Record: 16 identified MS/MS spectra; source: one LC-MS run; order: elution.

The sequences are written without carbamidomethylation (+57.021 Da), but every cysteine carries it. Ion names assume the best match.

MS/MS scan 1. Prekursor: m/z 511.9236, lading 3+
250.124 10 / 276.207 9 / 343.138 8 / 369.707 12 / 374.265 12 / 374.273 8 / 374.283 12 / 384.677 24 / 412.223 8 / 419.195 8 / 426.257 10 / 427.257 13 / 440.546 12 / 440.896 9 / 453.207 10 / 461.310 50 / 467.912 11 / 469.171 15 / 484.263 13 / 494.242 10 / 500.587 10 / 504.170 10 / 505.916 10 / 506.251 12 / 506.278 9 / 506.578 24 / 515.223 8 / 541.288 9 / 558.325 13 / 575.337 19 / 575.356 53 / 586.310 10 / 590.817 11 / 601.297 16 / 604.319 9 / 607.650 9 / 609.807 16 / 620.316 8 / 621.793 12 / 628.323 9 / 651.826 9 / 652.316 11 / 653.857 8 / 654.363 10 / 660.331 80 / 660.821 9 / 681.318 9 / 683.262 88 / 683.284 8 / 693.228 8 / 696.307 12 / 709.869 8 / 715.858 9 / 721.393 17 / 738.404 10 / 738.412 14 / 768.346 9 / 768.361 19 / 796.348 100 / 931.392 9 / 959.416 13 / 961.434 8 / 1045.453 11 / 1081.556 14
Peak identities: y3 (374.273) | y4 (461.310) | y5 (575.356) | y6 (738.412) | y6^2+ (369.707) | y7^2+ (426.257) | y9 (1081.556) | y9^2+ (541.288) | y10^2+ (609.807) | y11^2+ (660.331) | y12^2+ (709.869) | b4 (453.207) | b6 (683.262) | b7 (796.348) | b8 (959.416) | y5-NH3 (558.325) | y6-NH3 (721.393) | y10-NH3^2+ (601.297) | y11-NH3^2+ (651.826) | precursor-H2O^3+ (505.916) | precursor-NH3^3+ (506.251) | internal THDD (469.171)
Rank 1: DVTHDDLYNSVKK
Conf.: near certain

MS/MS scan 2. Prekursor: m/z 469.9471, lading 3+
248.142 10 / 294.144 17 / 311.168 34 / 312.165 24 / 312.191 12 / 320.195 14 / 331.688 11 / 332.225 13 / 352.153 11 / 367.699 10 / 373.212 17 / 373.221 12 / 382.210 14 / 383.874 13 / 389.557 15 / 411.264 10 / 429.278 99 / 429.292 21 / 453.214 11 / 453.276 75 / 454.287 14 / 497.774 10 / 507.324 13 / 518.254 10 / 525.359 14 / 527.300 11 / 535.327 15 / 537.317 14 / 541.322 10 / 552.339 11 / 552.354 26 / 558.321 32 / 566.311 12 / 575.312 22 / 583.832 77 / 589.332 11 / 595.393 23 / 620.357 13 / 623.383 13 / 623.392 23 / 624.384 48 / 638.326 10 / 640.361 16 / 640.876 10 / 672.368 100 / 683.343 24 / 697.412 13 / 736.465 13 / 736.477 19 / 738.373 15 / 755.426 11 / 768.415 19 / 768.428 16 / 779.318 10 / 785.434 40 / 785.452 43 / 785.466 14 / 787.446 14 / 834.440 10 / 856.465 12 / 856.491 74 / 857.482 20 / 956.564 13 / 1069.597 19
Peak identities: y3 (332.225) | y4 (429.278) | y5 (558.321) | y6 (672.368) | y7 (785.452) | y8 (856.491) | y10 (1069.597) | y11^2+ (583.832) | y11^3+ (389.557) | y12^2+ (640.361) | b4 (453.276) | b5 (552.354) | b6 (623.383) | b6^2+ (312.191) | b7 (736.477) | y7-NH3 (768.428) | y11-NH3^2+ (575.312) | b5-NH3 (535.327) | a6 (595.393) | internal PNV (311.168)
Rank 1: KIPNVALNEPGKK
Conf.: near certain

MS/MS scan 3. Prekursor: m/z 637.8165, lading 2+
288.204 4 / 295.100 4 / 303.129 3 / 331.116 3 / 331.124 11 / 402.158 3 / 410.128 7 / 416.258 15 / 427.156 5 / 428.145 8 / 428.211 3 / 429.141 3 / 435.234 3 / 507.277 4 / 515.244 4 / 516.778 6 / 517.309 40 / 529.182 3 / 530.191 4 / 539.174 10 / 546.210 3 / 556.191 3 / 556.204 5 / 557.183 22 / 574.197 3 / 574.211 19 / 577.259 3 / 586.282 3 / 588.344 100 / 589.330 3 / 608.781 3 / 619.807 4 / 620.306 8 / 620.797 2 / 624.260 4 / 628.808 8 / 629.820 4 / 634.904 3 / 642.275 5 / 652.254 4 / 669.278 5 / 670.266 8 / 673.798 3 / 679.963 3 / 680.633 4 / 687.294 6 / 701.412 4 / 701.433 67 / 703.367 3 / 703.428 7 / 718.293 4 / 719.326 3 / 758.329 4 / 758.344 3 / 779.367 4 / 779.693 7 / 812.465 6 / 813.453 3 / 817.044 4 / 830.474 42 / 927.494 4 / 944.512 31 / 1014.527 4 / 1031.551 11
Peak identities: y2 (288.204) | y3 (416.258) | y4 (517.309) | y5 (588.344) | y6 (701.433) | y7 (830.474) | y8 (944.512) | y9 (1031.551) | b4 (331.124) | b6 (574.211) | b7 (687.294) | b8 (758.329) | y7-H2O (812.465) | y7-NH3 (813.453) | y8-NH3 (927.494) | y9-NH3 (1014.527) | y9-H2O^2+ (507.277) | b5-H2O (427.156) | b5-NH3 (428.145) | b6-H2O (556.204) | b6-NH3 (557.183) | b7-H2O (669.278) | b7-NH3 (670.266) | a4 (303.129) | precursor-H2O^2+ (628.808) | internal NEIA (428.211)
Rank 1: GDASNEIATQIR
Conf.: near certain

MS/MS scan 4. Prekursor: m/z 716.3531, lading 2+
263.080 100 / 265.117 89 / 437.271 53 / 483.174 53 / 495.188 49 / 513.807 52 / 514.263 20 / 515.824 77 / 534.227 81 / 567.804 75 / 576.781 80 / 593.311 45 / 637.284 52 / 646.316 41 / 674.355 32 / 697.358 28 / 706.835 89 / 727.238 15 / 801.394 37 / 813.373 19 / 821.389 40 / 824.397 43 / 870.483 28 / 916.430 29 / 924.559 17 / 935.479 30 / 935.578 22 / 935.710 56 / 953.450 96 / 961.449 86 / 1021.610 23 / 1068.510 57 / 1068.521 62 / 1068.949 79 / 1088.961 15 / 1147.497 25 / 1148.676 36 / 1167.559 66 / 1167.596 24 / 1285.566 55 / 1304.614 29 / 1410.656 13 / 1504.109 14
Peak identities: y4 (514.263) | y9 (1068.510) | y10 (1167.596) | b2 (265.117) | b7 (821.389) | b11 (1285.566) | y8-H2O (935.479)
Rank 1: YTVDEGRPFYGK
Conf.: very likely

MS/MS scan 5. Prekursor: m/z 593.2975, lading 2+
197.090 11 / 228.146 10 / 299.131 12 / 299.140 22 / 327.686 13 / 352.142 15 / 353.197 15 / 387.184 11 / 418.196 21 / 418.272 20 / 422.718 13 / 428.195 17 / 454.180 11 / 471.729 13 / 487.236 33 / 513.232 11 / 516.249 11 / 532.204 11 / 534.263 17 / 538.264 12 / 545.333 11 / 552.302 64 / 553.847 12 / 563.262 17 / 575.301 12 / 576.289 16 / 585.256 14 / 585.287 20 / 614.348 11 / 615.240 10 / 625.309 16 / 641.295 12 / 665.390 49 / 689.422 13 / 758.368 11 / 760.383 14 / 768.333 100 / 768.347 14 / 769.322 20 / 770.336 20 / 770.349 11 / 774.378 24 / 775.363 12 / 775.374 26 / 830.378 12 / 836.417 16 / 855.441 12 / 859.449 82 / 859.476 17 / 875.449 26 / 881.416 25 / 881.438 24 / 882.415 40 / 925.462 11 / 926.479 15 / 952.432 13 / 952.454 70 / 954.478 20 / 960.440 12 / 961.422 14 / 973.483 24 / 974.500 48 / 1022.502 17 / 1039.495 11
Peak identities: y4 (418.272) | b2 (228.146) | b6 (768.333) | b7 (881.416) | b8 (952.454) | b9 (1039.495)
Rank 1: ARDYFDIASK
Conf.: very likely

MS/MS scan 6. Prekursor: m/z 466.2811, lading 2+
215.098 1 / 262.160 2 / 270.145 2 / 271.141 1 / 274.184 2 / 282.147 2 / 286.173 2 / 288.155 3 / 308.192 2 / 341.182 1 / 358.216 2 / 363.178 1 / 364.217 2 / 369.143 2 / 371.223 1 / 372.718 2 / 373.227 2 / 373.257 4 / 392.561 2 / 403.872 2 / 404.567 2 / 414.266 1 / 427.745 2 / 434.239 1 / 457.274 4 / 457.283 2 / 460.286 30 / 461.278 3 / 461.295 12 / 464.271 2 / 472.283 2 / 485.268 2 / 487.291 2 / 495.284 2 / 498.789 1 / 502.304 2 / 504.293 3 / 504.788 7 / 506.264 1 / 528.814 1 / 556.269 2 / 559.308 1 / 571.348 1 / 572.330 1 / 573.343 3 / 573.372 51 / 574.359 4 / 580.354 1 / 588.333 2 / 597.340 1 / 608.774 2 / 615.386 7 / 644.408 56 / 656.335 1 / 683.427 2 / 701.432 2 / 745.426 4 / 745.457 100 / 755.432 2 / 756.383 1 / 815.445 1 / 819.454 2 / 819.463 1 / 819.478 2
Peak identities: y2 (274.184) | y3 (373.257) | y4 (460.286) | y5 (573.372) | y6 (644.408) | y7 (745.457) | y7^2+ (373.227) | b3 (288.155) | b5 (472.283) | b6 (559.308) | b3-H2O (270.145) | b4-H2O (341.182) | precursor-H2O^2+ (457.274) | internal TAL (286.173)
Rank 1: SVTALSVVR
Conf.: near certain

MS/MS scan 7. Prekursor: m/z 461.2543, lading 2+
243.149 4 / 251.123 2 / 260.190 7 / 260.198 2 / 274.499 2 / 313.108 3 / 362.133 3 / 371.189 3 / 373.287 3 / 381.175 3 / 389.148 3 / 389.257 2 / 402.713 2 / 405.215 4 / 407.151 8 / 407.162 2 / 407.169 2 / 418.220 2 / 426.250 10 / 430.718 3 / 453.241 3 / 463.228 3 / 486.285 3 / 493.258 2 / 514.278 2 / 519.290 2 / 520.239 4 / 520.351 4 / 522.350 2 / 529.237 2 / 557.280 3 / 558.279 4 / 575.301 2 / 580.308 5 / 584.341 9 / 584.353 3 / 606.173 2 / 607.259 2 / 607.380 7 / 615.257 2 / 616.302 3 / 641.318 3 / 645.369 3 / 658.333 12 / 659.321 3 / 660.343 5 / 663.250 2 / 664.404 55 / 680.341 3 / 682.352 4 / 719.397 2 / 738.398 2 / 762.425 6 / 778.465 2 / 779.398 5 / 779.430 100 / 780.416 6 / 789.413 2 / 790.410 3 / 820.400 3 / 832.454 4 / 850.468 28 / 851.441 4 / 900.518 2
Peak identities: y2 (260.198) | y3 (373.287) | y4 (520.351) | y5 (607.380) | y6 (664.404) | y7 (779.430) | y8 (850.468) | y8-H2O (832.454) | internal GSFI (405.215)
Rank 1: AADGSFILK
Conf.: near certain

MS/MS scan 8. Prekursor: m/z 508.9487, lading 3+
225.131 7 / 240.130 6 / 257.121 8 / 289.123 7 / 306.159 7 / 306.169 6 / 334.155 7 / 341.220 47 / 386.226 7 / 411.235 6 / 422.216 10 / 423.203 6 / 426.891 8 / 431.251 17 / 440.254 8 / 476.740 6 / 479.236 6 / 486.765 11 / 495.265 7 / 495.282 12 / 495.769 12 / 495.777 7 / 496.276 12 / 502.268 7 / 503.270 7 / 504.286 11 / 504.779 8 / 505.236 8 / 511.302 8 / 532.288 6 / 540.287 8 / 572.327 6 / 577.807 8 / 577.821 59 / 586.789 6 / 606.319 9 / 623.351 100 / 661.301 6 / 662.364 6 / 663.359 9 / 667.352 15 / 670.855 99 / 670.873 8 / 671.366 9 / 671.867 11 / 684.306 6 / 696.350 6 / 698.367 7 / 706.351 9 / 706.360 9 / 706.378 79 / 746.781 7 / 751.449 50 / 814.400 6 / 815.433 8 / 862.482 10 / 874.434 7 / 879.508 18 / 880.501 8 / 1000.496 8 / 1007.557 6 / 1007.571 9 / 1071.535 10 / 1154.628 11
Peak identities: y3 (341.220) | y6 (623.351) | y7 (751.449) | y8 (879.508) | y8^2+ (440.254) | y9 (1007.557) | y9^2+ (504.286) | y10 (1154.628) | y10^2+ (577.821) | y11^2+ (670.855) | y12^2+ (706.378) | y6-NH3 (606.319) | y8-NH3 (862.482) | y9-NH3^2+ (495.769) | precursor-NH3^3+ (503.270) | internal WF-CO (306.159) | internal WF (334.155) | internal QKPG (411.235) | internal FQQK (532.288)
Rank 1: LAWFQQKPGQPPK
Conf.: near certain

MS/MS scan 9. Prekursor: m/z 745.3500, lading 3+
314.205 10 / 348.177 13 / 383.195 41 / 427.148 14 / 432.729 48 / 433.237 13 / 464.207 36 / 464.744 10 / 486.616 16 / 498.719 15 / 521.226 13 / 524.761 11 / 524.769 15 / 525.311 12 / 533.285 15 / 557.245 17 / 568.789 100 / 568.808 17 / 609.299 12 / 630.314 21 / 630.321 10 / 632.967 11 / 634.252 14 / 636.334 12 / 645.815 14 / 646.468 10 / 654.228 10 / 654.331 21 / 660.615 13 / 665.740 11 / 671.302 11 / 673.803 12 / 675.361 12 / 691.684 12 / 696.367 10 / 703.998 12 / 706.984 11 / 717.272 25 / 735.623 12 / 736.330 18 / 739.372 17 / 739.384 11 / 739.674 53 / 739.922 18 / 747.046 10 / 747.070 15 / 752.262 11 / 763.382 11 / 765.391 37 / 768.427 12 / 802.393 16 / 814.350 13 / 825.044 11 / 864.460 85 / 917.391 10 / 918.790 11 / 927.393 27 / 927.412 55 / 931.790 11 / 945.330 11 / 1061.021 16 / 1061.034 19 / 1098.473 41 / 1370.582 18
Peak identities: y4 (557.245) | y5 (717.272) | y7 (927.412) | y7^2+ (464.207) | y8^2+ (521.226) | y9 (1098.473) | y12 (1370.582) | b7 (765.391) | b7^2+ (383.195) | b8 (864.460) | b8^2+ (432.729) | b11^2+ (568.789) | b13^2+ (654.331) | b10-NH3^2+ (524.761) | b13-NH3^2+ (645.815) | precursor-NH3^3+ (739.674)
Rank 1: HLESINAVSNAGNPLCYCSK
Conf.: very likely

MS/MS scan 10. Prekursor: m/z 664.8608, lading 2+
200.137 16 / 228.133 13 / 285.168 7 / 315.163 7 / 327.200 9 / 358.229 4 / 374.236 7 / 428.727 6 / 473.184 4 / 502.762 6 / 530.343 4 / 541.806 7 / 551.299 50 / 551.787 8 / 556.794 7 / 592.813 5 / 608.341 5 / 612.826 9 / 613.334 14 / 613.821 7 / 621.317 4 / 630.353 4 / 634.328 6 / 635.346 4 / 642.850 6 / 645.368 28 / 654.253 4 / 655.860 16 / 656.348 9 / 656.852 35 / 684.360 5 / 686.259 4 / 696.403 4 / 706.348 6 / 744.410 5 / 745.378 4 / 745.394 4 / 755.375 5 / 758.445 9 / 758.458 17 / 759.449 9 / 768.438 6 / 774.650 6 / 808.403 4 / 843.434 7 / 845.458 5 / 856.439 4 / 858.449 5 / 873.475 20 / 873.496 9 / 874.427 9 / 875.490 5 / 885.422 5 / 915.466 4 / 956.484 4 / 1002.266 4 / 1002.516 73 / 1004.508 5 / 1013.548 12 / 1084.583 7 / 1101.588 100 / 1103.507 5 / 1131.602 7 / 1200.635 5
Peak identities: y3 (374.236) | y4 (530.343) | y5 (645.368) | y6 (758.458) | y7 (873.475) | y8 (1002.516) | y9 (1101.588) | y9^2+ (551.299) | b2 (228.133) | b3 (327.200) | b6 (684.360) | y7-NH3 (856.439) | y7-NH3^2+ (428.727) | y9-NH3 (1084.583) | a2 (200.137) | precursor-H2O^2+ (655.860) | precursor-NH3^2+ (656.348) | internal EDID (473.184)
Rank 1: NIVEDIDRLNK
Conf.: near certain

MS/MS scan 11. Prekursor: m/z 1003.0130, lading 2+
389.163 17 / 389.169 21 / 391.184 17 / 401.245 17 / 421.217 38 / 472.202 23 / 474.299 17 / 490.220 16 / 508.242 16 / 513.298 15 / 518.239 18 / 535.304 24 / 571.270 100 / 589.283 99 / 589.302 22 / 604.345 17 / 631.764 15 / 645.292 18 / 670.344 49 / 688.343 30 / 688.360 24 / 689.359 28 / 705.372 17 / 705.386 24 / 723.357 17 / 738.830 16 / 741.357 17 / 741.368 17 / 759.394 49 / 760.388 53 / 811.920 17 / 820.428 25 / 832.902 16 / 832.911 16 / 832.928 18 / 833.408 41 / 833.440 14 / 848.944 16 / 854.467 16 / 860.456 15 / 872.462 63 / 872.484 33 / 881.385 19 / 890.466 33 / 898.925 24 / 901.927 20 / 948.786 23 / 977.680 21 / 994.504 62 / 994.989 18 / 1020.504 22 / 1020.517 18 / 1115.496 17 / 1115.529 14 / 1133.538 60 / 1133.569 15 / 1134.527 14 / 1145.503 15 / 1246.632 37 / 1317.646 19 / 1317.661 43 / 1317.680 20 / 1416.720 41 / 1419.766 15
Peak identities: y7 (705.372) | y8 (833.440) | y9 (890.466) | y11 (1133.538) | y12 (1246.632) | y13 (1317.661) | y14 (1416.720) | b4 (389.169) | b5 (490.220) | b6 (589.283) | b7 (688.343) | b8 (759.394) | b9 (872.462) | y11-H2O (1115.529) | b5-H2O (472.202) | b6-H2O (571.270) | b7-H2O (670.344) | b8-H2O (741.368) | b9-H2O (854.467) | precursor-NH3^2+ (994.504)
Rank 1: ATDTTVVAINEGQTALDGTK
Conf.: very likely

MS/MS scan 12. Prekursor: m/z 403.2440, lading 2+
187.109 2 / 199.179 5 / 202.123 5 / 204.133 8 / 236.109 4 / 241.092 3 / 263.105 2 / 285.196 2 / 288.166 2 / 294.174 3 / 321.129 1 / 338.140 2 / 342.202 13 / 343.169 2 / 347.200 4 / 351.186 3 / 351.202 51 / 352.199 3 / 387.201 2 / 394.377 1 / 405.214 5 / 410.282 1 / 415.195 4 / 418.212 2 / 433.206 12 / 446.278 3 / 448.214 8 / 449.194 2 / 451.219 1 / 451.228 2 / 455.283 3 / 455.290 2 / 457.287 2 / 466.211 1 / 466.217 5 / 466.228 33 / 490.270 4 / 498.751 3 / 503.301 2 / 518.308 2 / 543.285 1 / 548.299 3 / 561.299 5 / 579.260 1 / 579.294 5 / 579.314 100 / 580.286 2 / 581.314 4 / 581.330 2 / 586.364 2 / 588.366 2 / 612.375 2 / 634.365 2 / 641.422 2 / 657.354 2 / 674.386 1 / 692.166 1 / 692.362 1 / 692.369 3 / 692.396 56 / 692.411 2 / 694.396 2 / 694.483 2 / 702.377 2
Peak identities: y2 (204.133) | y3 (351.202) | y4 (466.228) | y5 (579.314) | y6 (692.396) | b4 (455.283) | y2-NH3 (187.109) | y4-H2O (448.214) | y5-H2O (561.299) | y6-H2O (674.386) | a2 (199.179) | internal IID (342.202) | internal IDFG (433.206)
Rank 1: IIIDFGK
Conf.: near certain

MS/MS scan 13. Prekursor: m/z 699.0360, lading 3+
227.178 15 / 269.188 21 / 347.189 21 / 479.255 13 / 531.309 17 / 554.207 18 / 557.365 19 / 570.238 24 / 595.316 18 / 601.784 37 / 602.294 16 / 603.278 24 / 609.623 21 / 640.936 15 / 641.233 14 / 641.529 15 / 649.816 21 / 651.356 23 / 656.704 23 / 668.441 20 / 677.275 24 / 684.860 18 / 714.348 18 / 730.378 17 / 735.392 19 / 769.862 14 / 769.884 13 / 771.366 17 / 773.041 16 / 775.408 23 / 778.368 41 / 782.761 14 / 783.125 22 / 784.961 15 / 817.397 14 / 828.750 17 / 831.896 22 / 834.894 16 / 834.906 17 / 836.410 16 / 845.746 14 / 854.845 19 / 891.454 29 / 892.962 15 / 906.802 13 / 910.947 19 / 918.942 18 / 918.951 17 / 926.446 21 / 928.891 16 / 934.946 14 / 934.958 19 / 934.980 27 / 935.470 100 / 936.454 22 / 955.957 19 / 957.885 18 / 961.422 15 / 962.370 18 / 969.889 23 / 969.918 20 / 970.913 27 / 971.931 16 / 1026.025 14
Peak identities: y3 (347.189) | y5 (531.309) | y9^2+ (479.255) | y12^2+ (649.816) | y13^2+ (714.348) | y14^2+ (778.368) | y15^2+ (834.906) | y16^2+ (891.454) | y17^2+ (934.958) | b2 (227.178) | b6 (668.441) | y14-NH3^2+ (769.862) | y17-NH3^2+ (926.446) | b13-H2O^2+ (730.378)
Rank 1: IISILQEDPETTHSAIAEK
Conf.: near certain

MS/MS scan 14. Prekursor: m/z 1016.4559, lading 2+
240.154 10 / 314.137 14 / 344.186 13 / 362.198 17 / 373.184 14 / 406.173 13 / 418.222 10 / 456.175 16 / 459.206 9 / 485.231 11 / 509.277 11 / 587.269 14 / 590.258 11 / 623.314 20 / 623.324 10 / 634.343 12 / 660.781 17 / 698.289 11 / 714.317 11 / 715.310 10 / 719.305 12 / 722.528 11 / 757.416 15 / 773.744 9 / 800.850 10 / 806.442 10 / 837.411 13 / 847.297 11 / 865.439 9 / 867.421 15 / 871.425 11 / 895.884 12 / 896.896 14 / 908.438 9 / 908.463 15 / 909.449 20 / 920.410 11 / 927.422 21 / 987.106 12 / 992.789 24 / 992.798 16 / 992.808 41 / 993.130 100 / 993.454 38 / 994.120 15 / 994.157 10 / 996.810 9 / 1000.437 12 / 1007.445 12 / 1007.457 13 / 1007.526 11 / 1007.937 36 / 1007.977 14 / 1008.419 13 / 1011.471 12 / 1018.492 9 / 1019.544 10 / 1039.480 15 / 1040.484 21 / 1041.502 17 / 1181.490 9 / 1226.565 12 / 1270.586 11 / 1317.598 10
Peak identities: y4 (362.198) | y5 (509.277) | y6 (623.314) | y8 (837.411) | y9 (908.438) | y10 (1039.480) | b3 (344.186) | b4 (459.206) | y13-NH3^2+ (714.317) | b6-H2O (698.289) | precursor-H2O^2+ (1007.445) | precursor-NH3^2+ (1007.937)
Rank 1: ELTDEQNYMADVNFGTGK
Conf.: very likely

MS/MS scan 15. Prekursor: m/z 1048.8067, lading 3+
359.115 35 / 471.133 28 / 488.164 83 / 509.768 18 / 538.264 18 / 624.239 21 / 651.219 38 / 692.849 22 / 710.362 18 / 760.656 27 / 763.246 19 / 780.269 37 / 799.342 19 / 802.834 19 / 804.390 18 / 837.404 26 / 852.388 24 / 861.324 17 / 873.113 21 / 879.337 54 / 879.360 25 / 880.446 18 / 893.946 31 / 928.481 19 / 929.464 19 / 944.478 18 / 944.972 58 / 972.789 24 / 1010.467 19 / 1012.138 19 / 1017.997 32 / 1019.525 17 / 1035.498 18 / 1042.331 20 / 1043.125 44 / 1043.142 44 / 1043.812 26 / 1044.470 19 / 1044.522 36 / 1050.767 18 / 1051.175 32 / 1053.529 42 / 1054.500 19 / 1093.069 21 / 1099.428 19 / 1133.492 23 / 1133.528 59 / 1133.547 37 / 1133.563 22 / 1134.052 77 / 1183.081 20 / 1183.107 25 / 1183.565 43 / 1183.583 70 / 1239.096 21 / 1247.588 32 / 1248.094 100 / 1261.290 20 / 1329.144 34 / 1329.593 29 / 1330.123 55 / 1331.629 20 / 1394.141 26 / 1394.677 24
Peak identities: y6 (804.390) | y8^2+ (509.768) | y9^2+ (538.264) | y15^2+ (837.404) | y16^2+ (893.946) | y17^2+ (944.478) | y18^2+ (1017.997) | y19^2+ (1053.529) | y20^2+ (1133.547) | y21^2+ (1183.081) | y22^2+ (1247.588) | y23^2+ (1329.144) | y26^3+ (1010.467) | b3 (359.115) | b4 (488.164) | b5 (651.219) | b6 (780.269) | b7 (879.337) | y19-H2O^2+ (1044.522) | y22-NH3^2+ (1239.096) | b4-NH3 (471.133) | b6-NH3 (763.246) | b7-H2O (861.324) | precursor-NH3^3+ (1043.125) | y20^2+ isotope (1134.052)
Rank 1: DNEEYEVCAFTIAGEQNVGTLEEQDRK
Conf.: near certain

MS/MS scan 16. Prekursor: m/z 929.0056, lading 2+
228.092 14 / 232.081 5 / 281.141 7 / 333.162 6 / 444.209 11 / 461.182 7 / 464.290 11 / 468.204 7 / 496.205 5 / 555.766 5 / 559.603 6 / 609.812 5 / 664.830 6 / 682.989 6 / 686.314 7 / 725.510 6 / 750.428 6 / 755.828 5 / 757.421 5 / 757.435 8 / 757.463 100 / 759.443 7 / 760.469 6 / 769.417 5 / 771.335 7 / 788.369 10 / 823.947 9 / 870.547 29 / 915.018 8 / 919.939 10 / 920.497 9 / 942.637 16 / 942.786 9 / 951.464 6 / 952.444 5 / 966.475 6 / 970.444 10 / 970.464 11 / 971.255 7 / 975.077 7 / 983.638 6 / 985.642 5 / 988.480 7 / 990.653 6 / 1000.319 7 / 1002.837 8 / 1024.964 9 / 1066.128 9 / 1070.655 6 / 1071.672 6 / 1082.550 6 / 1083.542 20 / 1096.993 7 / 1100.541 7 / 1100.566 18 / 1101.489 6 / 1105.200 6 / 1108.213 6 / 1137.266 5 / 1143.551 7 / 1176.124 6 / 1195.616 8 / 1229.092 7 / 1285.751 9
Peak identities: y4 (464.290) | y7 (757.463) | y8 (870.547) | y9 (983.638) | y10 (1070.655) | y12 (1285.751) | b4 (444.209) | b6 (686.314) | b10 (1100.566) | b9-NH3 (970.444) | b10-H2O (1082.550) | b10-NH3 (1083.542) | precursor-NH3^2+ (920.497)
Rank 1: SNELQNTSIIPPVFLGK
Conf.: near certain

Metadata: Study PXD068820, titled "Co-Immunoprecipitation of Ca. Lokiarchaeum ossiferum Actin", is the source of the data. Material from Candidatus Lokiarchaeum ossiferum was analysed. Experimental condition: material: formaldehyde-crosslinked cell lysate; treatment: anti-Lokiactin antibody pull-down; extract: immunoprecipitation, on-bead digest. The protease here was trypsin. Instrument of acquisition: timsTOF HT.